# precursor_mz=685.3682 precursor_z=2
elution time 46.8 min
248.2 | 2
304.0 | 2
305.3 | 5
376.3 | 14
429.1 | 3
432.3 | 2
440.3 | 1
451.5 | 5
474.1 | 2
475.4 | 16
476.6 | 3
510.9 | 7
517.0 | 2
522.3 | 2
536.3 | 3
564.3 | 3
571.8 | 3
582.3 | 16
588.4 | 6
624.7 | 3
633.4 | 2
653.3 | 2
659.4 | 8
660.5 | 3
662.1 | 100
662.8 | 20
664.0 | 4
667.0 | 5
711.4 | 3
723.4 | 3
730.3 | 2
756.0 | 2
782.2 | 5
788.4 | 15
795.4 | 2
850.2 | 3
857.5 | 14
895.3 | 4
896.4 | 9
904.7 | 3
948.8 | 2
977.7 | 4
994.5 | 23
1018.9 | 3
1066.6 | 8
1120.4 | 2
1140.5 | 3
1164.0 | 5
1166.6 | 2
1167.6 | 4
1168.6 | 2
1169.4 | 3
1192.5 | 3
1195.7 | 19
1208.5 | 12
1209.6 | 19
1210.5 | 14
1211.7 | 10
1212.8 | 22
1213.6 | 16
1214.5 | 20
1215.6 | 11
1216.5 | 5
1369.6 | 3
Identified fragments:
b1	376.3
b2	475.4
y4-H2O	564.3
y4	582.3
b3	588.4
b4	659.4
b4 isotope	660.5
y5	711.4
y6	782.2
b5	788.4
y8	994.5
b7	1066.6
b8	1195.7
Putative IDs: {"[+304.2071]-AVLAES[+27.9949]YER": "strong"}
Modifications: a TMTpro tag on the N-terminus and formylation on S6
Molecular formula: C54[13C]7H97N13[15N]2O20
Calculated mass: 1368.7210 Da
Precursor error: +0.6 ppm
Protein match: Cytoplasmic aconitate hydratase (Aco1, P28271)
Taxon: Mus musculus
Observed mass: 1368.722 Da

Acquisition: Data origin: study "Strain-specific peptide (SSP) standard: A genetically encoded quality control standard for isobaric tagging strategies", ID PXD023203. The biological source of the sample is Mus musculus. Experimental condition: material: liver; mixed channels: liver from 8 mouse strains (129S1/SvImJ, A/J, C57BL/6J, CAST/EiJ, NOD/ShiLtJ, NZO/HlLtJ, PWK/PhJ, WSB/EiJ). The proteins were cleaved with trypsin. MS2 spectra: CID, acquired on Orbitrap Eclipse. The fragment scans are low resolution (about ±0.5 m/z).